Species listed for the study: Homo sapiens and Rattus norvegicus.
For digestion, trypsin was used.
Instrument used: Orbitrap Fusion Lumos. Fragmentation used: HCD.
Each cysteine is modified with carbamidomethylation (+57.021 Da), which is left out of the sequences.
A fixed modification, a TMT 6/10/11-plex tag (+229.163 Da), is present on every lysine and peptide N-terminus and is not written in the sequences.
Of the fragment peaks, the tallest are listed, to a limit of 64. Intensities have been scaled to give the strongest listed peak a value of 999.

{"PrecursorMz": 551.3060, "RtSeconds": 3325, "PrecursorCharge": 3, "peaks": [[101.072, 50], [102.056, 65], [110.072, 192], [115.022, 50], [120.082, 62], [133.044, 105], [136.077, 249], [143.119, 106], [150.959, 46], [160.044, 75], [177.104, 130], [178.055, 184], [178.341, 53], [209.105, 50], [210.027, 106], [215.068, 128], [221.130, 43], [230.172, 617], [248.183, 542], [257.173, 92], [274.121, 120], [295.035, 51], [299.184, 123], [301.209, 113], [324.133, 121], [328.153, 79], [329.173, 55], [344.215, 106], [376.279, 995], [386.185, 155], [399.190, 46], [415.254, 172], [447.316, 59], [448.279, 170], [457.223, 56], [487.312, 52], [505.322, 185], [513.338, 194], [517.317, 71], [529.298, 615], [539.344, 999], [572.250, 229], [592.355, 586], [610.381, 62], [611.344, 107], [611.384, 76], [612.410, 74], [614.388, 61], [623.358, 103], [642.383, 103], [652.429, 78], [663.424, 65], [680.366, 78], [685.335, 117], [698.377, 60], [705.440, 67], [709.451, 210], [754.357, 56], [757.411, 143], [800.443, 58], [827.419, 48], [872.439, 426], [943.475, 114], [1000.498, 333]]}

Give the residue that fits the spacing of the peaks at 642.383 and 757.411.
Gap 115.028: aspartate (D), residue mass 115.027.

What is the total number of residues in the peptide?
11 amino acid residues.

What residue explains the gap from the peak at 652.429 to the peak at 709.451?
gap=57.022; residue=glycine (G); residue mass=57.021

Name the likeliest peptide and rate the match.
* NANIDDAGIYK, firm, 99%

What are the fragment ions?
136.08 = imm(Y); 230.17 = whole tag; 344.22 = b_1; 376.28 = y_1; 415.25 = b_2; 529.30 = b_3; 539.34 = y_2; 614.39 = a_4; 642.38 = b_4; 652.43 = y_3; 709.45 = y_4; 757.41 = b_5; 872.44 = b_6; 943.48 = b_7; 1000.50 = b_8